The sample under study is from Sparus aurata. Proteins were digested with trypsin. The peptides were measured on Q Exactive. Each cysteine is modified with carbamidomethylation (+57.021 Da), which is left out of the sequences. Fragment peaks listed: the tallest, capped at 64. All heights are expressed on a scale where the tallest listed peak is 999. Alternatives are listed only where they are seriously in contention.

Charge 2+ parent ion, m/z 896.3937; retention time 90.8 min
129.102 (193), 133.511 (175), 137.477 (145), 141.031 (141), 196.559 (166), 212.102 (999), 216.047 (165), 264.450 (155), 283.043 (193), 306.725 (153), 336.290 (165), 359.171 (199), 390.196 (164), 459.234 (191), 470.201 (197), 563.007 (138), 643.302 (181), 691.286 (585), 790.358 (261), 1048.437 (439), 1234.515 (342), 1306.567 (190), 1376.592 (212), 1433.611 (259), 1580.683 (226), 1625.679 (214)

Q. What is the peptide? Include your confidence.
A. PNFGAAWEEVGDENEK [confident]

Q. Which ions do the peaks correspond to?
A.
b2 212.102
y6 691.286
y9 1048.437
y10 1234.515
y7 790.358
y13 1433.611
y14 1580.683
y12 1376.592
b3 359.171
b5-NH3 470.201
y1-H2O 129.102
y3 390.196

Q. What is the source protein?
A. Coatomer subunit gamma (COPG2, A0A671Z1E9), residues 769 to 784.

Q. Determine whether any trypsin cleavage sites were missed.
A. It has none.

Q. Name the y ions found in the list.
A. y3, y6, y7, y9, y10, y12, y13 and y14.

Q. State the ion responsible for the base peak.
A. Ion: b2. m/z: 212.102. Corresponds to the first 2 residues (PN), charge 1+.